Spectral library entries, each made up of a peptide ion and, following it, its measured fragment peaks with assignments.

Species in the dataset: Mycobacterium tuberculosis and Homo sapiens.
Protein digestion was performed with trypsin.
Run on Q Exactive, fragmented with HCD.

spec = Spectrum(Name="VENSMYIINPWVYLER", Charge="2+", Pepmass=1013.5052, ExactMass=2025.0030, peakList=[
    (125.817, 15.8),
    (137.883, 8.8),
    (140.483, 8.0),
    (159.089, 9.4, "imm W"),
    (166.904, 8.7),
    (175.118, 38.0, "y1"),
    (189.137, 8.5),
    (190.768, 11.0),
    (201.122, 18.7, "a2"),
    (202.082, 11.4, "internal NS"),
    (229.117, 17.9, "b2"),
    (252.340, 8.3),
    (257.206, 8.2),
    (313.113, 16.2),
    (323.453, 8.1),
    (333.122, 11.9, "internal NSM"),
    (343.159, 17.4, "b3"),
    (413.193, 9.0),
    (426.146, 8.6),
    (485.233, 15.7),
    (503.275, 15.0),
    (580.306, 15.4, "y4"),
    (650.896, 8.8),
    (962.506, 100.0, "y7"),
    (1076.553, 95.7, "y8"),
    (1189.635, 78.8, "y9"),
    (1302.708, 66.8, "y10"),
    (1465.786, 67.1, "y11"),
    (1466.768, 48.7),
    (1596.807, 10.7, "y12"),
    (1768.294, 11.0),
    (1888.366, 11.8)
])
Match probability: 0.99

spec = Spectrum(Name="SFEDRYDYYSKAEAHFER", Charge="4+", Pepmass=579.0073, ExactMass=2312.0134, peakList=[
    (101.071, 4.6),
    (102.055, 11.4, "imm E"),
    (104.053, 5.8),
    (110.071, 27.5, "imm H"),
    (112.075, 4.5),
    (115.086, 4.5),
    (119.049, 7.4),
    (120.080, 72.1, "imm F"),
    (129.102, 70.3),
    (130.086, 7.0),
    (136.075, 100.0, "imm Y"),
    (143.117, 5.8),
    (144.080, 6.6),
    (147.112, 8.6),
    (157.097, 10.5),
    (157.133, 4.5),
    (158.091, 5.8, "y1-NH3"),
    (162.091, 10.9),
    (171.112, 5.7),
    (173.128, 10.1),
    (175.118, 32.6, "y1"),
    (187.071, 4.5),
    (197.128, 5.9),
    (199.180, 5.1),
    (200.139, 6.2, "internal KA"),
    (201.086, 5.1, "internal AE"),
    (201.123, 7.3),
    (207.112, 75.8, "a2"),
    (215.138, 5.1),
    (216.133, 10.4, "internal SK"),
    (232.139, 5.5),
    (235.107, 8.9, "b2"),
    (235.143, 6.8),
    (248.160, 5.7),
    (251.101, 8.6, "internal YS"),
    (286.138, 8.7),
    (288.202, 7.3),
    (294.647, 6.3, "y4²⁺"),
    (345.223, 4.6),
    (430.205, 6.9, "y7²⁺"),
    (451.229, 14.0, "y3"),
    (494.755, 5.2),
    (508.288, 9.6),
    (537.769, 8.3, "y9²⁺"),
    (588.286, 12.2, "y4"),
    (600.294, 4.6),
    (621.376, 5.7),
    (651.288, 5.3),
    (659.323, 17.2, "y5"),
    (679.265, 12.5),
    (693.648, 5.8, "y16³⁺"),
    (693.973, 6.7),
    (694.311, 11.3),
    (708.400, 20.6),
    (788.362, 16.2, "y6"),
    (826.334, 4.7),
    (842.318, 5.4),
    (843.335, 4.8),
    (859.402, 23.6, "y7"),
    (871.466, 11.5),
    (872.458, 6.9),
    (913.362, 10.3, "b7"),
    (1005.390, 5.0),
    (1057.525, 12.7)
])
Match probability: 0.99

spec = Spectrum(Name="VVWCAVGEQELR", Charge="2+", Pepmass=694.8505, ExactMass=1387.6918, peakList=[
    (101.071, 7.2, "imm Q"),
    (102.055, 3.8, "imm E"),
    (110.071, 7.7),
    (120.080, 7.8),
    (125.804, 4.3),
    (127.086, 7.7),
    (129.102, 15.1),
    (130.065, 34.3),
    (130.086, 2.5),
    (132.080, 11.1),
    (136.075, 9.9),
    (143.117, 3.7, "internal AV-CO"),
    (147.112, 4.4),
    (159.077, 3.8),
    (159.091, 100.0, "imm W"),
    (171.112, 7.0, "internal AV"),
    (171.148, 56.7, "a2"),
    (175.118, 20.5, "y1"),
    (183.113, 2.3),
    (199.107, 11.7),
    (199.143, 17.7, "b2"),
    (227.101, 11.7),
    (245.073, 3.4),
    (246.180, 9.5),
    (262.101, 6.7, "internal WC-CO"),
    (268.163, 3.8),
    (273.068, 7.5),
    (274.120, 4.2, "internal CAV"),
    (286.154, 3.6, "internal VW"),
    (288.202, 19.5, "y2"),
    (290.095, 20.5, "internal WC"),
    (316.110, 2.6),
    (316.165, 3.2),
    (326.170, 3.4),
    (327.142, 4.3),
    (344.105, 2.6),
    (361.131, 19.6, "internal WCA"),
    (373.188, 7.5),
    (385.222, 3.8, "b3"),
    (388.235, 2.3),
    (389.162, 4.3, "internal VWC"),
    (399.225, 2.5),
    (415.176, 7.7),
    (417.244, 3.2, "y3"),
    (432.205, 4.0),
    (453.341, 3.6),
    (460.198, 8.1, "internal VWCA"),
    (472.273, 10.1),
    (488.228, 3.5, "b4"),
    (503.215, 7.5),
    (545.300, 16.3, "y4"),
    (668.392, 10.7),
    (674.338, 7.8, "y5"),
    (714.339, 3.2, "y6-NH3"),
    (731.365, 89.8, "y6"),
    (813.403, 2.5, "y7-NH3"),
    (830.432, 35.8, "y7"),
    (901.470, 38.9, "y8"),
    (940.435, 3.5),
    (1004.285, 2.8),
    (1004.476, 47.9, "y9"),
    (1006.459, 2.5),
    (1044.456, 3.8),
    (1190.559, 51.0, "y10")
])
Match probability: 0.99